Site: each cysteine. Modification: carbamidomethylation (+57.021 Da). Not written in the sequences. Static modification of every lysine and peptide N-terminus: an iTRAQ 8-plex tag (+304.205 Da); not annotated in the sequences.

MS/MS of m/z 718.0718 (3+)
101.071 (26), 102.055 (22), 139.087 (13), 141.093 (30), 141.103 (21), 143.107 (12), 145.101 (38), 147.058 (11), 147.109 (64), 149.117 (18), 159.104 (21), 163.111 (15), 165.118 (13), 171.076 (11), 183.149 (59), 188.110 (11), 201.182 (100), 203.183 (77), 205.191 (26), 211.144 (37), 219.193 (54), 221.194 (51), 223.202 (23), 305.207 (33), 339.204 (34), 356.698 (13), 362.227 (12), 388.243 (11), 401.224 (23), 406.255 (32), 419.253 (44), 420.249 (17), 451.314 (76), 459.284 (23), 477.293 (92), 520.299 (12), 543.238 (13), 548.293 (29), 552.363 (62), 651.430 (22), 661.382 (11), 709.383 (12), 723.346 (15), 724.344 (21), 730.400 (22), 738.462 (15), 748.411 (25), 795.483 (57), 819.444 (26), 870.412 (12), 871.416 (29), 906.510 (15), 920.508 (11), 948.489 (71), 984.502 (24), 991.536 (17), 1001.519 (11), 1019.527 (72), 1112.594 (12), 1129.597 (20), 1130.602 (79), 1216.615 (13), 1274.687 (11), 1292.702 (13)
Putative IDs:
#1 TAPSSAEAPLQGSVTK, probability 99%
PTMs: only the fixed ones
Molecular formula: C79[13C]14H158N24[15N]2O31
Calculated mass: 2151.1997 Da
Matched intensity: 37%
Precursor neutral mass: 2151.194 Da
Peak labels:
- 477.293: b_2+
- 451.314: y_1+
- 1019.527: b_8+
- 948.489: b_7+
- 552.363: y_2+
- 795.483: y_5+
- 406.255: b_1+
- 819.444: b_6+
- 101.071: imm. Q
- 748.411: b_5+
- 459.284: b_2-H2O+
- 102.055: imm. E
- 651.430: y_3+
- 730.400: b_5-H2O+
- 991.536: a_8+
- 906.510: y_6-NH3+
- 738.462: y_4+
- 543.238: internal-PSSAEA
- 661.382: b_4+
- 1001.519: b_8-H2O+

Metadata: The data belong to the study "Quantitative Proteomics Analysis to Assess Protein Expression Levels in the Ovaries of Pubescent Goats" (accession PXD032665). The sample is from Capra hircus. Conditions of this sample: strain: Anhui white goat; material: ovary; itraq mix: prepubertal and pubertal ovaries. The peptides result from digestion with trypsin. Acquisition instrument: Q Exactive HF.